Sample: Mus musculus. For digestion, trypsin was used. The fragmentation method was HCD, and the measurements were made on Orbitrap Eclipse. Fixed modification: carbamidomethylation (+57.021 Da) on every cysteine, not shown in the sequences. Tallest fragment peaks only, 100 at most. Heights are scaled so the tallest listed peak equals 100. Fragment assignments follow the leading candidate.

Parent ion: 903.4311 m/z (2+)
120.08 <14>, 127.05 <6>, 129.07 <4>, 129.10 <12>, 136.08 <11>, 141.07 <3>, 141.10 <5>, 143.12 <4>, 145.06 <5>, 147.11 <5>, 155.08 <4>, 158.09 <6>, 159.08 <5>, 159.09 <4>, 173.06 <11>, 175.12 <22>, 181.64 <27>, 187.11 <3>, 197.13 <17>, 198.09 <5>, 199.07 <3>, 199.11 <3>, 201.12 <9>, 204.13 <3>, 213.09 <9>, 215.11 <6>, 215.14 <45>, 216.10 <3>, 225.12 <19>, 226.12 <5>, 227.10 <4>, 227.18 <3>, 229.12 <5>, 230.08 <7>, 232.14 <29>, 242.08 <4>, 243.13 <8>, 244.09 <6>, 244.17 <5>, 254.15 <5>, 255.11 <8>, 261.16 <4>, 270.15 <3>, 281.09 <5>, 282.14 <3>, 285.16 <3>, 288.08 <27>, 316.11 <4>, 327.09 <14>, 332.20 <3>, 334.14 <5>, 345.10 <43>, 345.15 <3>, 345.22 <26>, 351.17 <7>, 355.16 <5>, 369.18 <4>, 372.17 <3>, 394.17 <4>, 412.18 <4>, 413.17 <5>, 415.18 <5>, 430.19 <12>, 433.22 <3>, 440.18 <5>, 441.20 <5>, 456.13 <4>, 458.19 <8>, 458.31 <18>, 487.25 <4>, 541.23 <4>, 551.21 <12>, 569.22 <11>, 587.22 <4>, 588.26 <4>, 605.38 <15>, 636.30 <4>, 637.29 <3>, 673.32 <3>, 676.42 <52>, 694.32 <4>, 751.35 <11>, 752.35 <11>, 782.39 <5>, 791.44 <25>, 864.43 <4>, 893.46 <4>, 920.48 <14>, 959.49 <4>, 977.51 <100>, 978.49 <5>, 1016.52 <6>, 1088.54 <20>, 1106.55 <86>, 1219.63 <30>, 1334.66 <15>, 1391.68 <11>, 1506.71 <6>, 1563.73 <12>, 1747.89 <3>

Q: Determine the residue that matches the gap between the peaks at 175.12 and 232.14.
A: It works out to 57.02, which fits glycine (G) (residue mass 57.02).

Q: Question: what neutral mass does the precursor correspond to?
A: The neutral mass is 1804.848 Da, from (m/z − 1.00728) × 2.

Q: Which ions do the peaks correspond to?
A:
120.08 → F immonium
145.06 → internal GN(deam)-CO
158.09 → y1-NH3
173.06 → internal GN(deam)
175.12 → y1
201.12 → internal DI-CO
215.11 → y2-NH3
215.14 → a2
225.12 → b2-H2O
227.18 → internal LL
229.12 → internal DI
230.08 → internal GN(deam)G
232.14 → y2
243.13 → b2
261.16 → internal FL
282.14 → b3-H2O
288.08 → internal N(deam)GD
316.11 → internal EGE
332.20 → internal AFL
334.14 → internal DAF
345.10 → internal GN(deam)GD
345.22 → y3
415.18 → b4
458.31 → y4
569.22 → b6-H2O
605.38 → y5
676.42 → y6
791.44 → y7
920.48 → y8
959.49 → y9-H2O
977.51 → y9
1088.54 → y10-H2O
1106.55 → y10
1219.63 → y11
1334.66 → y12
1391.68 → y13
1506.71 → y14
1563.73 → y15

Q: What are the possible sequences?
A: ELGN(deam)GDIEGEDAFLLGR 99%

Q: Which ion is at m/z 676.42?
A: The ion observed at m/z 676.42 is y6. It represents the last 6 residues (AFLLGR), charge 1+.

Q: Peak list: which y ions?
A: y1, y2, y3, y4, y5, y6, y7, y8, y9, y10, y11, y12, y13, y14 and y15.